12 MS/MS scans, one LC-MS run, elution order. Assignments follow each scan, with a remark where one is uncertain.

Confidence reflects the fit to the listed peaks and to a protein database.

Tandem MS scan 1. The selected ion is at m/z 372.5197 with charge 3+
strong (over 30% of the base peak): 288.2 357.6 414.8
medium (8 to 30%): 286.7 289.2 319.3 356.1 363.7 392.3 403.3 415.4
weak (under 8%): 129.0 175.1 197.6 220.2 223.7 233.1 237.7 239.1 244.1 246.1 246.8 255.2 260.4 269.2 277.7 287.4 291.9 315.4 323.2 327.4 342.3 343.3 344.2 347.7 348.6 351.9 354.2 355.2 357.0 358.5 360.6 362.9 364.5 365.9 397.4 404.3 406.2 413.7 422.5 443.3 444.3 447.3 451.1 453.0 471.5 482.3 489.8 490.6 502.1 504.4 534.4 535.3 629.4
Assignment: HK(cam)VC(cam)MDLR
How sure: 55%
Other contenders: (cam)-HKVC(cam)MDLR, 10%; H(cam)KVC(cam)MDLR, 10%
Measured neutral mass: 1114.537 Da
Assigned peaks (top candidate):
414.8: b6(2+)
357.6: b5(2+)
288.2: y2
403.3: y3
534.4: y4
175.1: y1
323.2: b2
535.3: y4+i

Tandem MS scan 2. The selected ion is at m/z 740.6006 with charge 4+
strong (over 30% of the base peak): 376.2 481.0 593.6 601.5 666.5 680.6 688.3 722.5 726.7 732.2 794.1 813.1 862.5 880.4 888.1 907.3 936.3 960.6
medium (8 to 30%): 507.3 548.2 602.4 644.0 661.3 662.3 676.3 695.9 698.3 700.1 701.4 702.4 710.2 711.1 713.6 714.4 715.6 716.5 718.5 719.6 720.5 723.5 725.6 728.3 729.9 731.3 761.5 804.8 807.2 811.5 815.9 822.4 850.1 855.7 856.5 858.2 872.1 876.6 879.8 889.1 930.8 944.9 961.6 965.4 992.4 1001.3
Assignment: GPSGPQGPSGPP(ox)GPKGNSGEP(ox)GAP(ox)GNKGDTGAK
How sure: 45%
Other contenders: GPSGPQGPSGPP(ox)GP(ox)KGNSGEPGAP(ox)GNKGDTGAK, 5%
Measured neutral mass: 2958.373 Da
Assigned peaks (top candidate):
936.3: y20(2+) or b21(2+)
601.5: y13(2+)
481.0: y10(2+)
960.6: y10
376.2: y4
961.6: y10+i
676.3: y7
661.3: b8-NH3
822.4: b10
548.2: y6

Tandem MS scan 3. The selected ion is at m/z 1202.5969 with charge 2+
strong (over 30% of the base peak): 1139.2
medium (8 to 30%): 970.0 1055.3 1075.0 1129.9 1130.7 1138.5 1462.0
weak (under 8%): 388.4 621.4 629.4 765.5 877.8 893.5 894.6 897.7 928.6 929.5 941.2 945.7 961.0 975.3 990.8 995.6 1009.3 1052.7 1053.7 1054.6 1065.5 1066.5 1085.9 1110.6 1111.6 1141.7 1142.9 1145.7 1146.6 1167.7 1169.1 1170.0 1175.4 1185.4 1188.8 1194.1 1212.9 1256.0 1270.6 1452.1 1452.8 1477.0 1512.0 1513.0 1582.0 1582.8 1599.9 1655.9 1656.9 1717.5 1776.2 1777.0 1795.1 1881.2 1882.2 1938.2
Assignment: GAP(ox)GPAGPKGSP(ox)GEAGRP(ox)GEAGLP(ox)GAK
How sure: 70%
Measured neutral mass: 2403.179 Da
Assigned peaks:
1129.9: b26(2+) or y25-H2O(2+)
1138.5: y25(2+)
1655.9: y18
1656.9: y18+i
1582.0: y17-NH3
1009.3: b23(2+)
1513.0: y16+i
1512.0: y16
1053.7: y23(2+)
621.4: b8
1477.0: b17
941.2: y20(2+)
629.4: y7
1776.2: b20
1141.7: y12
1212.9: y13
1777.0: b20+i
388.4: y4
928.6: y10
1142.9: y12+i

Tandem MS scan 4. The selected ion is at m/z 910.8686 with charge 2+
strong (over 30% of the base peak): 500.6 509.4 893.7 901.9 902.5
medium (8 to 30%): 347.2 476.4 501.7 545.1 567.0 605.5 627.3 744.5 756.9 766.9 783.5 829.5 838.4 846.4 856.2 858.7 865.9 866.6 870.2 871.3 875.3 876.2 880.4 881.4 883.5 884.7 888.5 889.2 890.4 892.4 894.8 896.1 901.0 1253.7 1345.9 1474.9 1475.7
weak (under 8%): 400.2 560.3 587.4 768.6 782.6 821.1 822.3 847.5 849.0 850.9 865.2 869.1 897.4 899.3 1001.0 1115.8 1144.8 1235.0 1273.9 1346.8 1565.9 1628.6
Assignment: C(pyrocam)QQC(cam)EDQQREEATR
How sure: 70%
Measured neutral mass: 1819.723 Da
Assigned peaks:
509.4: y8(2+)
901.9: precursor-H2O(2+)
500.6: y8-H2O(2+)
1345.9: b10
567.0: y9(2+)
1474.9: b11
347.2: y3
476.4: y4
605.5: y5
744.5: y6-NH3
400.2: b3
587.4: y5-H2O
560.3: b4
1628.6: b13-H2O
1346.8: b10+i
1115.8: y9-NH3

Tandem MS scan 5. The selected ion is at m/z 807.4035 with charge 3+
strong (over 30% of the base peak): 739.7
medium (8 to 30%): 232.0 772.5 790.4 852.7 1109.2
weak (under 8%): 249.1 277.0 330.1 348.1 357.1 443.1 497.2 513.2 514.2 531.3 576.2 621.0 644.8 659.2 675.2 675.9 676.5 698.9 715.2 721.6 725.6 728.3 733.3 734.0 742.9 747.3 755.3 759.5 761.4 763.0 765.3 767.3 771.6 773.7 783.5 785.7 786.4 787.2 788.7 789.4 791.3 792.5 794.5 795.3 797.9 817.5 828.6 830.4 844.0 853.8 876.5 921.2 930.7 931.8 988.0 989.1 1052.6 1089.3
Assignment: none found
Measured neutral mass: 2419.189 Da

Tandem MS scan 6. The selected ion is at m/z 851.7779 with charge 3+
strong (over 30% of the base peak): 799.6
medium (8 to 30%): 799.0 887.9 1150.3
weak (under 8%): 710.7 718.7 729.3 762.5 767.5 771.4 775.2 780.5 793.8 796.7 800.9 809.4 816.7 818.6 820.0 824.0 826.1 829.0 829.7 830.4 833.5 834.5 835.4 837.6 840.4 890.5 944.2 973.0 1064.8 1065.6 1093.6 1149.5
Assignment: TGPP(ox)GPSGIAGPP(ox)GPP(ox)GAAGKEGIRGPR
How sure: 30%
Measured neutral mass: 2552.312 Da
Assigned peaks:
887.9: y19(2+)
1064.8: y23(2+)
775.2: y16(2+)
767.5: y7-NH3

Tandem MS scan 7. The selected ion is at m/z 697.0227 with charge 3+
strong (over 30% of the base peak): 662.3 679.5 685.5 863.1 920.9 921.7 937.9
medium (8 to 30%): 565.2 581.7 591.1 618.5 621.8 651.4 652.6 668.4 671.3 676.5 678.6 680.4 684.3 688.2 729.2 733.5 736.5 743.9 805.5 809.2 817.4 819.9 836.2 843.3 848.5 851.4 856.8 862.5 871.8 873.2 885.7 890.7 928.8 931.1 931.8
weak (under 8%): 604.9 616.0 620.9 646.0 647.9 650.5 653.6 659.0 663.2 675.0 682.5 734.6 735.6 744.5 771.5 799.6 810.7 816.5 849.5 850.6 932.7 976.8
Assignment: SKEEEQQRLIN(deam)DLTTQR
How sure: 60%
Other contenders: SKEEEQ(deam)QRLINDLTTQR, 20%; SKEEEQQ(deam)RLINDLTTQR, 15%
Measured neutral mass: 2088.046 Da
Assigned peaks (top candidate):
937.9: y15(2+)
873.2: y14(2+)
618.5: y5
848.5: y7
733.5: y6
565.2: b9(2+)
736.5: b12(2+)
743.9: y12(2+)
849.5: y7+i
734.6: y6+i
616.0: y10(2+)

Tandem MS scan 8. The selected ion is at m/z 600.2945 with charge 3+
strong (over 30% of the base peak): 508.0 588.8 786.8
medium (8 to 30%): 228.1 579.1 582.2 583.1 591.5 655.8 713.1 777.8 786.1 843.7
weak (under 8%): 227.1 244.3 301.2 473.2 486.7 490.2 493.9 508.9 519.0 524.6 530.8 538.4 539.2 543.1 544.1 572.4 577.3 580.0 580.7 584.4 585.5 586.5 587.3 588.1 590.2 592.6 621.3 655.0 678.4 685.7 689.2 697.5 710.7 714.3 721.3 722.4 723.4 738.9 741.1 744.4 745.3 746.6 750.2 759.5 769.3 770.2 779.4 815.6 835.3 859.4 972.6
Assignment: LNFDLC(cam)KETTFE(cam)PK
How sure: 25%
Other contenders: LNFDLC(cam)K(cam)ETTFEPK, 20%; LNFDLC(cam)KE(cam)TTFEPK, 10%; LNFDLC(cam)KETTFEPK(cam), 10%
Measured neutral mass: 1797.862 Da
Assigned peaks (top candidate):
786.8: y12(2+)
713.1: y11(2+)
843.7: y13(2+)
655.8: y10(2+)
228.1: b2
678.4: y5
779.4: y6
577.3: y4
490.2: b4
244.3: y2

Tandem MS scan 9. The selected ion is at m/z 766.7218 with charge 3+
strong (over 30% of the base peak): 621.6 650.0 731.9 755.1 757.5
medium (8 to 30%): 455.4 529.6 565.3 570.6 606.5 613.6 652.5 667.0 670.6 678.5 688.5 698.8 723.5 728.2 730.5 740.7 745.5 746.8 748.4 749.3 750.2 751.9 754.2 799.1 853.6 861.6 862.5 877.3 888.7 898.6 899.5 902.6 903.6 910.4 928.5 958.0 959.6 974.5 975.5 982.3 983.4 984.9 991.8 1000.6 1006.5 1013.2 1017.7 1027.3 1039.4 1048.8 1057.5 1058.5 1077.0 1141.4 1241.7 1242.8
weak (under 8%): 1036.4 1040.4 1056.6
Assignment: no reliable match
Measured neutral mass: 2297.144 Da

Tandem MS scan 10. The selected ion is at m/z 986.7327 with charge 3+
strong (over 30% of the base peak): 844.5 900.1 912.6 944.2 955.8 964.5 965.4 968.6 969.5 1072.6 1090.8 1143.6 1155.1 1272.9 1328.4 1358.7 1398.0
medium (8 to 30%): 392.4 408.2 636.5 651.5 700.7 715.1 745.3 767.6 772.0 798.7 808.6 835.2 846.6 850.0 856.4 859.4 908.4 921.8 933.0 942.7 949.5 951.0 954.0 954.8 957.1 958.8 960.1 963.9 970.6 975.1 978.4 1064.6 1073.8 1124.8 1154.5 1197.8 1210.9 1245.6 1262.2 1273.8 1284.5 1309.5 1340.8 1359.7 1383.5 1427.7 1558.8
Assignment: GTGGDS(ph)GPEEDYLSLGAEAC(cam)NFMQSSAK
How sure: 60%
Other contenders: GT(ph)GGDSGPEEDYLSLGAEAC(cam)NFMQSSAK, 20%; GTGGDSGPEEDY(ph)LSLGAEAC(cam)NFMQSSAK, 5%
Measured neutral mass: 2957.176 Da
Assigned peaks (top candidate):
1143.6: y10
944.2: b19(2+)
1072.6: y9
1272.9: y11
1358.7: b13
912.6: y8
1245.6: b12
1154.5: b22(2+)
949.5: b10-H2O
798.7: y7
1427.7: b14-H2O
1558.8: b15
392.4: y4
651.5: y6
1359.7: b13+i
908.4: b18(2+)
859.4: b18-H3PO4(2+)
808.6: b16(2+)
1064.6: b11-H2O
835.2: b17-H2O(2+)
1273.8: y11+i
975.1: b20-H3PO4(2+)

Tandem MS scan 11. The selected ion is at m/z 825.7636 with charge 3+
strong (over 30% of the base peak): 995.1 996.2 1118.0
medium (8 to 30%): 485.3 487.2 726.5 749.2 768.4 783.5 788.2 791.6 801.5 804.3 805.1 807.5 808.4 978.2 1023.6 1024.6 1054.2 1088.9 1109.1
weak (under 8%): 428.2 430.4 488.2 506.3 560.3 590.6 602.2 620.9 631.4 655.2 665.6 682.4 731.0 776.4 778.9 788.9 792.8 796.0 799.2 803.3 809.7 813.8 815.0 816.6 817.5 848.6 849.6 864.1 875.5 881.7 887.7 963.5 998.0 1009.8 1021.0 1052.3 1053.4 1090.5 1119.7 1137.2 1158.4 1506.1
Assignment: LKGADPEETILNAFKVFDPE(cam)GK
How sure: 50%
Other contenders: LKGADPEETILNAFKVFD(cam)PEGK, 15%; LKGADPEETILNAFKVFDPEGK(cam), 10%
Measured neutral mass: 2474.269 Da
Assigned peaks (top candidate):
996.2: y17(2+)
1118.0: y20(2+)
995.1: b18(2+)
487.2: y4
485.3: b5
726.5: y19(3+)
749.2: y6
788.2: y21(3+)
1088.9: y19(2+)
768.4: y13(2+)
864.1: b16(2+)
1053.4: y18(2+)
488.2: y4+i
602.2: y5

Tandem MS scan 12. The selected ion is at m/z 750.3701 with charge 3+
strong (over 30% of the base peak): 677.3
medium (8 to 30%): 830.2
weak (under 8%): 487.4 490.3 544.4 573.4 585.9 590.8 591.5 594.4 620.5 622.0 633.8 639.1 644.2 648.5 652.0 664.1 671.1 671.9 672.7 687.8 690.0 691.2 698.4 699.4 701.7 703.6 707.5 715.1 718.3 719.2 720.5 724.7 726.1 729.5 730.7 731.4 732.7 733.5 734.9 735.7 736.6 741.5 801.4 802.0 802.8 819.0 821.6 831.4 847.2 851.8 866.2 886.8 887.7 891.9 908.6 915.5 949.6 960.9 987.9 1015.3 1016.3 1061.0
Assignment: no reliable match
Measured neutral mass: 2248.088 Da

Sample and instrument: The biological source of the sample is Mus musculus. Proteomic study of mouse soleus muscle under altered gravity (spaceflight, hypergravity and hindlimb unloading) to find gravity-responsive proteins linked to muscle and bone loss. Muscles from male C57BL/6J mice were analysed against matched controls, and soluble and insoluble protein fractions appear to have been measured separately. Recorded for this sample: strain: C57BL/6J; material: soleus muscle; treatment: hypergravity. For digestion, trypsin was used. Mass spectrometer used: LTQ Orbitrap Elite. Fragment tolerance: 0.5 m/z.